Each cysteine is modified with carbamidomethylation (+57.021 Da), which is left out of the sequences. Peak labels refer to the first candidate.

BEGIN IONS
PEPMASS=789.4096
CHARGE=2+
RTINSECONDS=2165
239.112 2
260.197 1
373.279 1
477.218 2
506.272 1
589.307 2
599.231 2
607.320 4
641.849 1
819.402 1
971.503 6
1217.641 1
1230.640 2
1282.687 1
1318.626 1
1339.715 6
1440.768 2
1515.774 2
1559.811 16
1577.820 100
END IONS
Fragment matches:
239.112,b(2)
260.197,y(2)
373.279,y(3)
506.272,b(5)
589.307,b(6)-H2O
607.320,b(6)
641.849,y(12)^2
819.402,b(8)
971.503,y(9)
1282.687,y(12)
1318.626,b(13)
1339.715,y(13)
1440.768,y(14)
1577.820,prec
Peptide: HTGPLTPDAAEDLLK
How sure: 0.99
Elemental formula: C69H112N18O24
Share of listed intensity explained: 84%
From protein: Thiol:disulfide interchange protein tlpA (CCNA_03788, A0A0H3CED5)
Position in protein: 153-167
Neutral mass: 1576.805 Da
Order taken from the database: P4-L5, P7-D8, A9-D12, L14-K15

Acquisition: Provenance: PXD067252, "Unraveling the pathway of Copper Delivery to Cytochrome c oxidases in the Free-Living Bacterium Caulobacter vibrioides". Sample: Caulobacter vibrioides NA1000. Recorded for this sample: strain: NA1000; material: whole cells. The proteins underwent trypsin digestion. Measured on timsTOF Pro.